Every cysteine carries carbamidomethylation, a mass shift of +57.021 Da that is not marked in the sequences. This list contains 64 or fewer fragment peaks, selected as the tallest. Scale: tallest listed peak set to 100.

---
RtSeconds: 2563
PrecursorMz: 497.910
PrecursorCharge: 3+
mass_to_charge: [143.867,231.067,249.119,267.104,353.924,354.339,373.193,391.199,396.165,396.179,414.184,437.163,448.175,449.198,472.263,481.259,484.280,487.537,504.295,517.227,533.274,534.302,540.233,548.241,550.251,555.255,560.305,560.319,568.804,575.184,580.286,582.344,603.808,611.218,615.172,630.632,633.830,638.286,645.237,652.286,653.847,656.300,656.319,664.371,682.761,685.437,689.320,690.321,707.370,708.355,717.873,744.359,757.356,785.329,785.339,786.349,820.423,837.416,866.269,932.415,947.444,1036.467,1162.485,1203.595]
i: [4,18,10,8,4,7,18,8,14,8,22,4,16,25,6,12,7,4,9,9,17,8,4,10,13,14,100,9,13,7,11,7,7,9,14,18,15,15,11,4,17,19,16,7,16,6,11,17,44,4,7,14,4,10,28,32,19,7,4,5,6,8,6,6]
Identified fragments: b2 (267.104), b3-H2O (396.165), b3 (414.184), y5 (560.305), b5-H2O (638.286), b5 (656.300), y6 (707.370), b6 (785.339), b7 (932.415), y8-H2O (947.444)
Possible peptides:
  EHFIEEFGDQLK: 90%
Elemental formula: C68H98N16O22
Matched intensity: 32%
From protein: Protein pelota homolog (pelA, A0ABY6HR52)
Location: 210-221
Taxon: Candidatus Lokiarchaeum
Order not fixed by the main ion series: E1-H2, I4-E5, G8-K12

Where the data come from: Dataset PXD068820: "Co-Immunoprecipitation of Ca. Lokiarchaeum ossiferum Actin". Organism(s): Candidatus Lokiarchaeum ossiferum. The sample: material: formaldehyde-crosslinked cell lysate; treatment: IgG beads (control); extract: immunoprecipitation, on-bead digest. The proteins had been digested by trypsin. Acquisition instrument: timsTOF HT.